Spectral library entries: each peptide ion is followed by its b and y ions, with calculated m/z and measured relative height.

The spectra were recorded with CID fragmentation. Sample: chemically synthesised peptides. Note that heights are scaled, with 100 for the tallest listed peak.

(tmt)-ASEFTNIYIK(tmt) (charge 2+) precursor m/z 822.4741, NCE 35
  301.207;16 <b1>
  376.276;73 <y1>
  388.239;13 <b2>
  489.360;56 <y2>
  490.803;7 <y6^2>
  517.282;47 <b3>
  652.423;100 <y3>
  664.350;38 <b4>
  765.507;58 <y4>
  879.550;100 <y5>
  980.598;39 <y6>
  992.525;91 <b7>
  1127.666;51 <y7>
  1155.588;66 <b8>
  1256.709;11 <y8>
  1268.672;48 <b9>
  1343.741;31 <y9>

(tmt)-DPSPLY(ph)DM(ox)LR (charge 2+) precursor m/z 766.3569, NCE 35
  288.203;2 <y2>
  345.197;100 <b1>
  435.238;13 <y3>
  442.250;1 <b2>
  502.220;2 <y7^2>
  529.282;17 <b3>
  550.265;2 <y4>
  594.262;2 <y9^2>
  739.419;7 <b5>
  793.295;1 <y5>
  982.448;3 <b6>
  1003.432;13 <y7>
  1090.464;4 <y8>
  1097.475;27 <b7>
  1187.517;80 <y9>
  1244.511;2 <b8>
  1357.595;3 <b9>

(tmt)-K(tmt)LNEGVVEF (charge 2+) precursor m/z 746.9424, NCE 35
  472.302;15 <b4^2>
  500.813;29 <b5^2>
  550.287;68 <y5>
  587.428;3 <b1>
  599.882;68 <b7^2>
  664.403;100 <b8^2>
  700.512;3 <b2>
  814.555;2 <b3>
  943.598;3 <b4>
  1000.619;3 <b5>
  1099.688;10 <b6>
  1198.756;6 <b7>

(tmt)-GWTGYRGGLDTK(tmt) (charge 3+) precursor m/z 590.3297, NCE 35
  287.192;3 <b1>
  376.276;9 <y1>
  473.271;4 <b2>
  475.756;21 <b6^2>
  477.323;79 <y2>
  488.293;1 <y7^2>
  504.267;2 <b7^2>
  532.777;2 <b8^2>
  569.825;11 <y8^2>
  574.319;10 <b3>
  598.335;8 <y9^2>
  631.340;8 <b4>
  646.833;100 <b10^2>
  648.859;4 <y10^2>
  697.357;3 <b11^2>
  705.434;2 <y4>
  741.899;5 <y11^2>
  762.456;4 <y5>
  794.403;6 <b5>
  819.477;14 <y6>
  1138.642;2 <y8>
  1292.658;1 <b10>

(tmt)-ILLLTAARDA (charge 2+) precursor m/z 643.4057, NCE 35
  343.254;42 <b1>
  361.183;3 <y3>
  432.220;4 <y4>
  456.338;37 <b2>
  503.257;9 <y5>
  541.368;57 <b8^2>
  569.422;50 <b3>
  598.882;100 <b9^2>
  604.305;24 <y6>
  682.506;30 <b4>
  717.389;37 <y7>
  783.554;19 <b5>
  830.473;36 <y8>
  854.591;11 <b6>
  925.628;11 <b7>
  943.557;72 <y9>

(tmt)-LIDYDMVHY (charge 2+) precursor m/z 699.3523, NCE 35
  319.140;26 <y2>
  343.254;2 <b1>
  418.208;2 <y3>
  456.338;2 <b2>
  549.249;9 <y4>
  571.365;22 <b3>
  608.815;73 <b8^2>
  734.429;1 <b4>
  827.339;14 <y6>
  849.456;29 <b5>
  942.366;1 <y7>
  980.496;29 <b6>
  1055.450;2 <y8>
  1079.564;100 <b7>

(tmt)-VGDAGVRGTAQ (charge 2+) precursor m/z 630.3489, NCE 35
  218.114;1 <y2>
  329.239;8 <b1>
  386.260;4 <b2>
  442.761;13 <b7^2>
  471.272;2 <b8^2>
  501.287;97 <b3>
  521.796;6 <b9^2>
  532.284;2 <y5>
  557.314;25 <b10^2>
  572.324;6 <b4>
  688.374;3 <y7>
  728.414;10 <b6>
  759.411;100 <y8>
  874.438;3 <y9>
  931.459;20 <y10>
  1113.621;1 <b10>

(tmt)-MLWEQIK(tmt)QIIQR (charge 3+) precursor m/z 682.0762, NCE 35
  303.178;6 <y2>
  329.206;3 <y5^2>
  361.211;25 <b1>
  416.262;9 <y3>
  474.295;31 <b2>
  507.835;12 <y6^2>
  529.346;9 <y4>
  564.377;16 <y7^2>
  628.406;78 <y8^2>
  657.404;19 <y5>
  660.374;34 <b3>
  694.412;38 <b7^2>
  758.442;62 <b8^2>
  785.967;56 <y10^2>
  789.417;41 <b4>
  814.984;94 <b9^2>
  842.509;47 <y11^2>
  871.526;62 <b10^2>
  917.475;22 <b5>
  935.555;100 <b11^2>
  1014.662;9 <y6>
  1030.559;9 <b6>

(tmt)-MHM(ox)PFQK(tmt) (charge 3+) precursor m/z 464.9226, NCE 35
  249.638;13 <b2^2>
  252.671;2 <y2^2>
  323.156;52 <b3^2>
  326.205;6 <y3^2>
  361.211;4 <b1>
  371.683;5 <b4^2>
  374.731;100 <y4^2>
  376.276;41 <y1>
  445.217;52 <b5^2>
  448.249;32 <y5^2>
  498.270;36 <b2>
  504.334;57 <y2>
  509.246;20 <b6^2>
  645.305;36 <b3>
  651.403;7 <y3>
  748.456;24 <y4>

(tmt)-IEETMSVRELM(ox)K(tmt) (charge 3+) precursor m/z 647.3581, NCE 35
  601.339;50 <b3>
  619.844;100 <y8^2>
  702.387;50 <b4>
  799.410;50 <y11^2>

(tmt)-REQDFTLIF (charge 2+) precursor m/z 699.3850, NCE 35
  279.170;3 <y2>
  379.703;13 <b4^2>
  386.271;1 <b1>
  453.238;3 <b5^2>
  503.761;19 <b6^2>
  515.314;2 <b2>
  560.303;95 <b7^2>
  616.845;100 <b8^2>
  643.372;2 <b3>
  758.399;13 <b4>
  905.468;2 <b5>
  1006.516;5 <b6>
  1119.600;18 <b7>
  1232.684;2 <b8>